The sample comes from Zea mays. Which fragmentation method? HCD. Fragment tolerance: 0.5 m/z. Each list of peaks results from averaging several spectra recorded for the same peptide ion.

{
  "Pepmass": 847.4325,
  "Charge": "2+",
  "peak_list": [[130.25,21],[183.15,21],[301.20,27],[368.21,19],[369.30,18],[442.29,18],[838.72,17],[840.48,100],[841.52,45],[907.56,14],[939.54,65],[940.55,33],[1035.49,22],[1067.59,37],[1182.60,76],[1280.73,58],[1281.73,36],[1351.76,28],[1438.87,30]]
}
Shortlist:
#1 AALSAVNQVC(cam)QLEYK (90%)
Modified residues: carbamidomethylation on C10
Monoisotopic mass: 1692.8505 Da
Intensity explained: 69%
Bonds covered: 6 of 14
Ion assignments:
840.48,y(6)
939.54,y(7)
1067.59,y(8)
1280.73,y(10)
1351.76,y(11)
1438.87,y(12)
130.25,y(1)-17
838.72,p-18^2
841.52,y(6)+i
940.55,y(7)+i
1281.73,y(10)+i